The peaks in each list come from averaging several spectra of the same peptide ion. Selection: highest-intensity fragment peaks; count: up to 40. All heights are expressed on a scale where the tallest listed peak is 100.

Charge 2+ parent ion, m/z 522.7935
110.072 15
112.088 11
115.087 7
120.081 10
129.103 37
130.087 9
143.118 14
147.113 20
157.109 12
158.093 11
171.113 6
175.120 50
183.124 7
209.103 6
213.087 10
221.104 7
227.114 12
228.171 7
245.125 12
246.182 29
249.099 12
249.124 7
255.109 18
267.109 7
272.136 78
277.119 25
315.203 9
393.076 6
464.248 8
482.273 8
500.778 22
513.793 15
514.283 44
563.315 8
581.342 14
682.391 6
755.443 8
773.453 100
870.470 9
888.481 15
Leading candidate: RDPLVTTSR (99%)
Formula: C43H77N15O15
Calculated monoisotopic mass: 1043.5724 Da
Share of listed intensity explained: 61%
Bond coverage: 6 of 8
Fragment assignments: 773.453 [y7], 272.136 [b2], 175.120 [y1], 514.283 [precursor-17^2+], 255.109 [b2-17], 888.481 [y8], 513.793 [precursor-18^2+], 581.342 [b5], 245.125 [y2-17], 157.109 [y1-18], 158.093 [y1-17], 112.088 [imm(R-17)], 213.087 [int. DP], 870.470 [b8], 464.248 [y4], 563.315 [y5], 482.273 [b4], 755.443 [y7-18], 682.391 [b6]

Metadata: Origin (species): Escherichia coli. The experiment used HCD for fragmentation.